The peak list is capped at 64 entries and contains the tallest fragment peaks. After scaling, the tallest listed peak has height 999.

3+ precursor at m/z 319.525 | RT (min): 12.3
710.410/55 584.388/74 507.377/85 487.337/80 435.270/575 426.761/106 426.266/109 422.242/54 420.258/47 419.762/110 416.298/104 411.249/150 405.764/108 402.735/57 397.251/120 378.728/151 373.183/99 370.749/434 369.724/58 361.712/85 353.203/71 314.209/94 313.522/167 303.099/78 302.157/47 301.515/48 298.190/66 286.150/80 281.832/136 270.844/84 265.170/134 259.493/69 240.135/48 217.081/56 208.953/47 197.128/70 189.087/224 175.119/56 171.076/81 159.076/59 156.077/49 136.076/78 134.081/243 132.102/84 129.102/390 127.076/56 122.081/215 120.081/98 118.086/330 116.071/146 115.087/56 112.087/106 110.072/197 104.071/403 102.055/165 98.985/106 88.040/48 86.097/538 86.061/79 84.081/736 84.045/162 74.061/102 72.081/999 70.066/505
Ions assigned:
  132.10 y1
  416.30 y3
  487.34 y4
  584.39 y5
  370.75 y6^2+
  435.27 y7^2+
  217.08 b2
  373.18 b3
  426.27 y7-H2O^2+
  189.09 a2
  313.52 p-H2O^3+
  70.07 imm P
  84.05 imm E-H2O
  84.08 imm K-NH3
  86.10 imm L/I
  102.06 imm E
  112.09 imm R-NH3
Peptide matches:
#1 SERPAKRL, probability 99%
Calculated monoisotopic mass: 955.5563 Da
Explained intensity: 41%
Protein: Mesoderm induction early response protein 3 (MIER3, Q7Z3K6)
Location: 475-482
Precursor neutral mass: 955.553 Da
Stretches of unproven order: K6-R7

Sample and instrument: Sample species: Homo sapiens. No protease was added before measurement. Fragmentation by HCD; spectra measured on Q Exactive.